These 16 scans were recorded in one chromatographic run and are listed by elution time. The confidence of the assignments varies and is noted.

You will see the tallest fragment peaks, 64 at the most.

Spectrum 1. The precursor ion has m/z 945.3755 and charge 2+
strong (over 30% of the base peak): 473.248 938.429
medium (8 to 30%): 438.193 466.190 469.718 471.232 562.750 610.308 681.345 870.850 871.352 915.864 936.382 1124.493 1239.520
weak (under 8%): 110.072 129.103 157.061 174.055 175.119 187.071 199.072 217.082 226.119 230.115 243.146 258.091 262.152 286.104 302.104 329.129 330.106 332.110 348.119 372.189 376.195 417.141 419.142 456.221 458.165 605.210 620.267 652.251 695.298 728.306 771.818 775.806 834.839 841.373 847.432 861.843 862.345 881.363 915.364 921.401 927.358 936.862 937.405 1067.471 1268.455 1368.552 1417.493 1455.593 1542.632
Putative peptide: EW[Dioxidation]SSEDGEPC[Carbamidomethyl]AHPNSR - 0.90
Modified residues: dioxidation on W2 and carbamidomethylation on C10
Theoretical neutral mass: 1888.7282 Da
Order not fixed by the main ion series: E1-W2
Peak assignments: 110.072: immonium H, 175.119: y1, 187.071: int. GE, 199.072: int. SE-H2O, 217.082: int. SE, 258.091: int. PC[Carbamidomethyl], 262.152: y2, 329.129: int. PC[Carbamidomethyl]A, 330.106: b2-H2O, 332.110: int. SED, 348.119: b2, 376.195: y3, 417.141: b3-H2O, 419.142: int. SSED, 456.221: y4-NH3, 466.190: int. PC[Carbamidomethyl]AH, 469.718: y8++, 473.248: y4, 562.750: y10++, 610.308: y5, 620.267: y11++, 681.345: y6, 728.306: y13++, 771.818: y14++, 841.373: y7, 921.401: y8-NH3, 936.862: prec-NH3++, 938.429: y8, 1067.471: y9, 1124.493: y10, 1239.520: y11, 1368.552: y12, 1417.493: b12, 1455.593: y13, 1542.632: y14

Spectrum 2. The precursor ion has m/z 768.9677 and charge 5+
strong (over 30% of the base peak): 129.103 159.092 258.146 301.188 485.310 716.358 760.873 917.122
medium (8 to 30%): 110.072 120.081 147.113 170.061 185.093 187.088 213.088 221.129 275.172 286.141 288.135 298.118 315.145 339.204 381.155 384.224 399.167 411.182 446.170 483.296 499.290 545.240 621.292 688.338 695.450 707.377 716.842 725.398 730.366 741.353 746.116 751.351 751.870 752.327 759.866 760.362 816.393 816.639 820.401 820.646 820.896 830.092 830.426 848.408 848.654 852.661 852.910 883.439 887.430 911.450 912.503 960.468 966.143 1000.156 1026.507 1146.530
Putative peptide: ETWQQGNTFTC[Carbamidomethyl]SVLHEGLHNHHTEK[Carbamidomethyl]SLSHSPGK - 0.15; or ETWQQGNTFTC[Carbamidomethyl]SVLHEGLH[Carbamidomethyl]NHHTEKSLSHSPGK - 0.05; or ETWQQGNTFTC[Carbamidomethyl]SVLHEGLHNH[Carbamidomethyl]HTEKSLSHSPGK - 0.05; or ETWQQGNTFTC[Carbamidomethyl]SVLHEGLHNHH[Carbamidomethyl]TEKSLSHSPGK - 0.05; or something else - 0.70
Peak assignments (first sequence): 110.072: immonium H, 120.081: immonium F, 129.103: y1-H2O, 147.113: y1, 159.092: immonium W, 213.088: b2-H2O, 301.188: y3, 399.167: b3-H2O, 545.240: b4, 707.377: y7-H2O, 725.398: y7, 730.366: y19+++, 830.092: y22+++, 830.426: y22+++ isotope, 883.439: y23+++, 917.122: y24+++, 966.143: y25+++, 1026.507: y18++

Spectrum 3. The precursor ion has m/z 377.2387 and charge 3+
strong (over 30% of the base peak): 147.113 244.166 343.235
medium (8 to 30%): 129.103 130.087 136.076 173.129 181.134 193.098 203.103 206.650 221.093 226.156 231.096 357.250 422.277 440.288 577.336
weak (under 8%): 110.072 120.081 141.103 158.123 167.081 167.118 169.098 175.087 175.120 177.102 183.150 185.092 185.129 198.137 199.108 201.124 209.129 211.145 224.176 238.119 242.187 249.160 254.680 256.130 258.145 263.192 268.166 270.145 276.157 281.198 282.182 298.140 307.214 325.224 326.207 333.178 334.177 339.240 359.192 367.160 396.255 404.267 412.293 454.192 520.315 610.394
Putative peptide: KLTPIGYIPK - 0.99
Modified residues: none
Theoretical neutral mass: 1128.6907 Da
Cleavage: one end was not made by the enzyme
Order not fixed by the main ion series: K1-L2
Peak assignments: 129.103: y1-H2O, 130.087: y1-NH3, 136.076: immonium Y, 147.113: y1, 183.150: int. PI-CO, 193.098: int. GY-CO, 199.108: int. TP, 211.145: int. PI, 221.093: int. GY, 224.176: b2-H2O, 226.156: y2-H2O, 242.187: b2, 244.166: y2, 268.166: int. PIG, 325.224: b3-H2O, 326.207: b3-NH3, 334.177: int. IGY, 339.240: y3-H2O, 343.235: b3, 357.250: y3, 412.293: a4, 422.277: b4-H2O, 440.288: b4, 520.315: y4, 577.336: y5, 610.394: b6

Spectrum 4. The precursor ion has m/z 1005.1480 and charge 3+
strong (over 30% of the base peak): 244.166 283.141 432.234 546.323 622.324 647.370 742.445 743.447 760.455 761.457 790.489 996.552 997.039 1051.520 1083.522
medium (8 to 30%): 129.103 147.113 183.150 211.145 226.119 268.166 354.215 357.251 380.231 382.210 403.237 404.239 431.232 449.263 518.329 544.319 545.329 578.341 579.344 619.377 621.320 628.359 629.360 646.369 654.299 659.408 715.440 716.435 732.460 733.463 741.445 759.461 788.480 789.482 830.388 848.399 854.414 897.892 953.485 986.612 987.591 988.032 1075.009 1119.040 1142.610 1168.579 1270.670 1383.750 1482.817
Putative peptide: GPQVYTMAPPK[Carbamidomethyl]EEMTQSQVSITC[Carbamidomethyl]M[Oxidation]VK - 0.20; or GPQVYTMAPPKEEM[Carbamidomethyl]TQSQVSITC[Carbamidomethyl]M[Oxidation]VK - 0.10; or something else - 0.70
Peak assignments (first sequence): 129.103: y1-H2O, 147.113: y1, 283.141: b3, 354.215: a4, 382.210: b4, 654.299: y5, 830.388: b8-H2O, 848.399: b8, 854.414: y7, 953.485: y8, 1051.520: y18-CH4SO++, 1075.009: y18-NH3++, 1083.522: y18++, 1119.040: y19++, 1168.579: y10

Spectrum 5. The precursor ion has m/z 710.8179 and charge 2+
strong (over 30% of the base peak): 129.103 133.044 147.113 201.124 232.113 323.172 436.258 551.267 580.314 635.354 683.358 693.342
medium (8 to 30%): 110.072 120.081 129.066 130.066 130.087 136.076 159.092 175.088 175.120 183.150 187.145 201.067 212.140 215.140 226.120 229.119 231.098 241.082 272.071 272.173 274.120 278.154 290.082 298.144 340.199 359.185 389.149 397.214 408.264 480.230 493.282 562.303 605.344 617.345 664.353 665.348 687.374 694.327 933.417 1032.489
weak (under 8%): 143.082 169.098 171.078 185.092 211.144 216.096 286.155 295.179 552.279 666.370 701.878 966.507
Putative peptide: VEC[Carbamidomethyl]VGD[Dehydrated]DIAW[Oxidation]MK - 0.75; or VEC[Carbamidomethyl]VGDD[Dehydrated]IAWM[Oxidation]K - 0.05; or VEC[Carbamidomethyl]VGD[Dehydrated]DIAWM[Oxidation]K - 0.05
Peak assignments (first sequence): 129.103: y1-H2O, 130.087: y1-NH3, 133.044: immonium C(cam), 147.113: y1, 159.092: immonium W, 201.124: a2, 229.119: b2, 278.154: y2, 389.149: b3, 480.230: y3, 551.267: y4, 664.353: y5, 933.417: y8, 1032.489: y9

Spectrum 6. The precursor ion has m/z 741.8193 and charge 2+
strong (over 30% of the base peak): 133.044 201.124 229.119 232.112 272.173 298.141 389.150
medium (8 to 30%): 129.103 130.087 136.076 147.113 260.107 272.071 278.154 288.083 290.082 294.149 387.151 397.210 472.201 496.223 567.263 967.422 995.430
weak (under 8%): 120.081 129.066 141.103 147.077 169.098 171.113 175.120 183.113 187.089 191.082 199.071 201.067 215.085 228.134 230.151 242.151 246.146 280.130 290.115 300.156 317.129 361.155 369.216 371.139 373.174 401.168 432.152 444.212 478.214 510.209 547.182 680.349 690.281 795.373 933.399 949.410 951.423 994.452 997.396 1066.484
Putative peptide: no confident match

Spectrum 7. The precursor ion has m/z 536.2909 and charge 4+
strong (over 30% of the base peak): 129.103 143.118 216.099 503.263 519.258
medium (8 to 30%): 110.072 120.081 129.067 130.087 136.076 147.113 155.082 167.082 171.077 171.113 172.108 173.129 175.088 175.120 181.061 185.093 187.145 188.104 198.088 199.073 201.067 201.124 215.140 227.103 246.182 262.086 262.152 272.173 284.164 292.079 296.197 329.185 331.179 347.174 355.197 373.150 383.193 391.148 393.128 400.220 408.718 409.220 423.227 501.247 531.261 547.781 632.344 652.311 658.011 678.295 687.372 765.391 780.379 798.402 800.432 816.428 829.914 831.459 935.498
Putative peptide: unknown

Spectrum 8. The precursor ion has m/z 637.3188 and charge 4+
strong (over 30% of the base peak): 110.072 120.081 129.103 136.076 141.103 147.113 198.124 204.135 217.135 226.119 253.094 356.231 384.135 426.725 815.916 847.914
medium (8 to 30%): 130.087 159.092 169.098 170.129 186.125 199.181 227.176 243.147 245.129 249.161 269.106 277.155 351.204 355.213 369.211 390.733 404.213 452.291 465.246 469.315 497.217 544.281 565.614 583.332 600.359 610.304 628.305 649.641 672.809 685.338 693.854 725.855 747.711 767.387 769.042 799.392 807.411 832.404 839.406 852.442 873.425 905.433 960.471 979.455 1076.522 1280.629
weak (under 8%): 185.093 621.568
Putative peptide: [Carbamidomethyl]-GKIIMHDPFAM[Oxidation]RPFFGYNFGK - 0.40; or GK[Carbamidomethyl]IIMHDPFAM[Oxidation]RPFFGYNFGK - 0.30; or something else - 0.30
Peak assignments (first sequence): 110.072: immonium H, 120.081: immonium F, 129.103: y1-H2O, 130.087: y1-NH3, 136.076: immonium Y, 147.113: y1, 186.125: y2-H2O, 199.181: int. II-CO, 204.135: y2, 217.135: int. PF-CO, 226.119: b2-NH3, 227.176: int. II, 243.147: b2, 245.129: int. PF, 253.094: int. HD, 269.106: int. MH, 351.204: y3, 356.231: b3, 369.211: b6++, 384.135: int. MHD, 426.725: b7++, 452.291: b4-NH3, 465.246: y4, 469.315: b4, 497.217: int. IMHD, 565.614: y14+++, 583.332: b5-NH3, 600.359: b5, 628.305: y5, 649.641: y16+++, 685.338: y6, 693.854: y12-CH4SO++, 725.855: y12++, 767.387: y13-CH4SO++, 799.392: y13++, 815.916: y14-CH4SO++, 832.404: y7, 839.406: y14-NH3++, 847.914: y14++, 852.442: b7, 873.425: y15-CH4SO++, 905.433: y15++, 1076.522: y9

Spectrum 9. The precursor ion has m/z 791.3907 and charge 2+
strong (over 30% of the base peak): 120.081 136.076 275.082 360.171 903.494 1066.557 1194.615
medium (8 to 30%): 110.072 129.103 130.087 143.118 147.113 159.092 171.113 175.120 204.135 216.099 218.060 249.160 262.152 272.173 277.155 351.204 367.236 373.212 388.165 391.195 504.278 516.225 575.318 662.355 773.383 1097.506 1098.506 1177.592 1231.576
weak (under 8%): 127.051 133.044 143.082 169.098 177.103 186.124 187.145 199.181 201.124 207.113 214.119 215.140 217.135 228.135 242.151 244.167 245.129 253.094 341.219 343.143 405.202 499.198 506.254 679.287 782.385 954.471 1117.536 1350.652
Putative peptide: FAMRPFFGYNFGK - 0.95
Modified residues: none
Theoretical neutral mass: 1580.7598 Da
Cleavage: one end was not made by the enzyme
Order not fixed by the main ion series: F1-R4, P5-G8
Peak assignments: 120.081: immonium F, 129.103: y1-H2O, 130.087: y1-NH3, 136.076: immonium Y, 147.113: y1, 186.124: y2-H2O, 204.135: y2, 351.204: y3, 506.254: b4, 782.385: prec-H2O++, 954.471: b8, 1117.536: b9, 1231.576: b10

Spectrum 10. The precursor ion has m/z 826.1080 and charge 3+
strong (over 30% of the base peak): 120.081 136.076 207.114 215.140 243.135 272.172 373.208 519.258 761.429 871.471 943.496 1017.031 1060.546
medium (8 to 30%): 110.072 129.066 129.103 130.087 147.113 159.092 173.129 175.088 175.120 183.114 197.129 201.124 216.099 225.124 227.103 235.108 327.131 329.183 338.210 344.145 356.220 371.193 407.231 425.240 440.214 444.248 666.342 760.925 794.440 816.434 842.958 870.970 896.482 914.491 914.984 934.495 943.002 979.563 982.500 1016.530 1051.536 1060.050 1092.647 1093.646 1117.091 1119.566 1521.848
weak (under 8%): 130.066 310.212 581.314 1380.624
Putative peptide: EIISFGSGYGGNSLLGKKC[Carbamidomethyl]FALR picked at isotope +2 - 0.75; or EIISFGSGYGGN[Deamidated]SLLGKKC[Carbamidomethyl]FALR picked at isotope +1 - 0.20
Peak assignments (first sequence): 120.081: immonium F, 136.076: immonium Y, 175.120: y1, 215.140: a2, 225.124: b2-H2O, 243.135: b2, 338.210: b3-H2O, 356.220: b3, 425.240: b4-H2O, 666.342: y5, 760.925: y14++, 761.429: y14++ isotope, 794.440: y6, 870.970: y16++, 871.471: y16++ isotope, 896.482: b18-NH3++, 914.491: y17++, 914.984: y17++ isotope, 934.495: y18-NH3++, 943.002: y18++, 943.496: y18++ isotope, 979.563: y8, 1016.530: y19++, 1017.031: y19++ isotope, 1051.536: y20-NH3++, 1060.050: y20++, 1060.546: y20++ isotope, 1092.647: y9, 1093.646: y9 isotope

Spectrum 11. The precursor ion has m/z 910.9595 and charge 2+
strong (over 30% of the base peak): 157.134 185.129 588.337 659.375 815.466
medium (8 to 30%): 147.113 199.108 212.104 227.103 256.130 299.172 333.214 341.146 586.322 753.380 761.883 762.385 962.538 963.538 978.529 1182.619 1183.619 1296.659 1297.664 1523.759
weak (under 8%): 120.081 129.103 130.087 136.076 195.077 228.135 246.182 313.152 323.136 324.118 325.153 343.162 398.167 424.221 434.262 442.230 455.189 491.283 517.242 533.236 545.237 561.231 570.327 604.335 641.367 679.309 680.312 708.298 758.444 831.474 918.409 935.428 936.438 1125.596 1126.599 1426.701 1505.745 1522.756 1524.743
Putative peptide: none found

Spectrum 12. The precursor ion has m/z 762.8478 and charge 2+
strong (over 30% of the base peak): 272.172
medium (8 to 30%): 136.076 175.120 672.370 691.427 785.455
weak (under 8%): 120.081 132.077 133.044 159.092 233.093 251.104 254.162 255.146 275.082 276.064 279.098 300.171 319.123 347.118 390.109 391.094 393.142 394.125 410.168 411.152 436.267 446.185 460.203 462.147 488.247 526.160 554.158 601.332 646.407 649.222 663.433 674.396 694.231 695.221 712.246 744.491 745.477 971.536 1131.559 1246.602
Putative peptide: YDN[Deamidated]C[Carbamidomethyl]WLALTDPR - 0.99
Modified residues: deamidation on N3 and carbamidomethylation on C4
Theoretical neutral mass: 1523.6715 Da
Order not fixed by the main ion series: Y1-D2, T9-D10
Peak assignments: 133.044: immonium C(cam), 136.076: immonium Y, 159.092: immonium W, 175.120: y1, 251.104: a2, 254.162: y2-H2O, 255.146: y2-NH3, 272.172: y2, 276.064: int. N[Deamidated]C[Carbamidomethyl], 279.098: b2, 300.171: int. WL, 319.123: int. C[Carbamidomethyl]W-CO, 347.118: int. C[Carbamidomethyl]W, 391.094: int. DN[Deamidated]C[Carbamidomethyl], 394.125: b3, 460.203: int. C[Carbamidomethyl]WL, 462.147: int. N[Deamidated]C[Carbamidomethyl]W, 488.247: y4, 526.160: a4, 554.158: b4, 601.332: y5, 672.370: y6, 785.455: y7, 971.536: y8, 1131.559: y9, 1246.602: y10

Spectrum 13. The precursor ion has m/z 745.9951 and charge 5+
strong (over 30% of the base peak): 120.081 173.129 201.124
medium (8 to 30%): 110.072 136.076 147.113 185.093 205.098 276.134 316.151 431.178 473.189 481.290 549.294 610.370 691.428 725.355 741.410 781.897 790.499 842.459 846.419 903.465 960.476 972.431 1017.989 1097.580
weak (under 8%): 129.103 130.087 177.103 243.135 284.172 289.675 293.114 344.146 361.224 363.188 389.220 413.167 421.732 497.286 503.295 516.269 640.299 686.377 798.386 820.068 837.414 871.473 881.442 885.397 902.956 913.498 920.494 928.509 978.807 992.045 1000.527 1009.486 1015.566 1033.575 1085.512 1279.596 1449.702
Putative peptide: RPAGVPLVYEALSWQHGVFVGAAM[Oxidation]RSEATAAAEHK picked at isotope +3 - 0.30; or RPAGVPLVYEALSW[Oxidation]QHGVFVGAAMRSEATAAAEHK picked at isotope +3 - 0.15; or RPAGVPLVYEALSWQH[Oxidation]GVFVGAAMRSEATAAAEHK picked at isotope +3 - 0.05; or something else - 0.50
Peak assignments (first sequence): 110.072: immonium H, 120.081: immonium F, 129.103: y1-H2O, 130.087: y1-NH3, 136.076: immonium Y, 147.113: y1, 284.172: y2, 289.675: b6++, 481.290: b5, 691.428: b7, 790.499: b8

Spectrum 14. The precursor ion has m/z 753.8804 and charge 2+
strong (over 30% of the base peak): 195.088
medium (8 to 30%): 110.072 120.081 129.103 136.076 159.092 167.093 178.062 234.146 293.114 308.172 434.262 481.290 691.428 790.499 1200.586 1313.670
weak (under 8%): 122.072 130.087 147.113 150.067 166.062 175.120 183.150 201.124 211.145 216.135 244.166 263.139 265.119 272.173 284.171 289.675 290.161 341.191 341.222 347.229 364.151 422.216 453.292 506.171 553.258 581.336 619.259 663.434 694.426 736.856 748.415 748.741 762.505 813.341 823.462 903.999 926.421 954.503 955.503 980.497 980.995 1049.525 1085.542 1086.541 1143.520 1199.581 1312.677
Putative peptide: GHINMMELFSISK - 0.99
Modified residues: none
Theoretical neutral mass: 1505.7371 Da
Cleavage: one end was not made by the enzyme
Order not fixed by the main ion series: G1-H2
Peak assignments: 110.072: immonium H, 120.081: immonium F, 129.103: y1-H2O, 130.087: y1-NH3, 147.113: y1, 167.093: a2, 195.088: b2, 201.124: int. SI, 216.135: y2-H2O, 234.146: y2, 290.161: b3-H2O, 308.172: b3, 347.229: y3, 422.216: b4, 434.262: y4, 553.258: b5, 581.336: y5, 813.341: b7, 823.462: y7, 926.421: b8, 954.503: y8, 955.503: y8 isotope, 1085.542: y9, 1086.541: y9 isotope, 1199.581: y10, 1312.677: y11

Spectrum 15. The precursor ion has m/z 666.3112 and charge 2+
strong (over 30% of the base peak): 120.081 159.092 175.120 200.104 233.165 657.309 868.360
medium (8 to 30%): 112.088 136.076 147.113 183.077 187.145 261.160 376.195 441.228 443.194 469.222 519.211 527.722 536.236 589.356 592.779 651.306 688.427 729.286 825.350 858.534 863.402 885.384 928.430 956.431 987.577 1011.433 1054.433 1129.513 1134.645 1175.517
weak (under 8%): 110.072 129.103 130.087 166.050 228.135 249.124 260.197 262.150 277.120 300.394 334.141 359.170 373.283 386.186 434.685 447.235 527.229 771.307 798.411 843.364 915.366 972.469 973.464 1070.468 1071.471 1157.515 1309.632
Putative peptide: FLWPGFGENSR, carrying a sodium ion in place of a proton (+21.982 Da) at an undetermined site - 0.90
Peak assignments: 112.088: immonium R-NH3, 120.081: immonium F, 159.092: immonium W, 175.120: y1, 233.165: a2, 261.160: b2, 262.150: y2, 359.170: y3-NH3, 376.195: y3, 434.685: y8-NH3++, 443.194: y8++, 447.235: b3, 527.229: y4, 527.722: y9-NH3++, 536.236: y9++, 592.779: y10++, 657.309: prec-H2O++, 771.307: y7-NH3, 868.360: y8-NH3, 885.384: y8, 928.430: a8, 956.431: b8, 1054.433: y9-NH3, 1070.468: b9, 1071.471: y9, 1129.513: a10, 1157.515: b10

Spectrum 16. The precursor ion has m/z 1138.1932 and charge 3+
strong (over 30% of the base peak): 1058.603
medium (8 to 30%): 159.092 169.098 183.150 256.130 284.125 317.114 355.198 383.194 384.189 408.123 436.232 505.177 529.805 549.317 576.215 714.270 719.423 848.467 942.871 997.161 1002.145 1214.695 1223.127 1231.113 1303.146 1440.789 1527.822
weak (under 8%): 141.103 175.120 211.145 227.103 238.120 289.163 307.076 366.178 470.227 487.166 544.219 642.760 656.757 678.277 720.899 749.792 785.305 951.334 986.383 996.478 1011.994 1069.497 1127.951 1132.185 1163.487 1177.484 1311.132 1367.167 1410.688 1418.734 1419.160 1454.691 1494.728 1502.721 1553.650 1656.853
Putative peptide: FC[Carbamidomethyl]TPASQC[Carbamidomethyl]PIIDAAWESPEGVPIEGIIFGGR, carrying a calcium ion in place of two protons (+37.947 Da) at an undetermined site - 0.90
Peak assignments: 141.103: int. PA-CO, 159.092: immonium W, 169.098: int. PA, 175.120: y1, 183.150: int. PI-CO, 211.145: int. PI, 227.103: int. PE, 238.120: int. PAS-H2O, 256.130: int. PAS, 284.125: int. PEG, 289.163: y3, 383.194: int. PEGV, 384.189: int. PASQ, 436.232: y4, 529.805: y10++, 544.219: int. PASQC[Carbamidomethyl], 549.317: y5, 719.423: y7, 720.899: y14++, 848.467: y8, 1002.145: y28+++, 1058.603: y10, 1069.497: y20++, 1132.185: prec-H2O+++, 1214.695: y12, 1231.113: y23++, 1311.132: y24++, 1440.789: y14, 1502.721: y28++, 1527.822: y15, 1656.853: y16

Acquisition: The biological source of the sample is Homo sapiens. Digest: trypsin. Acquisition: HCD on Q Exactive.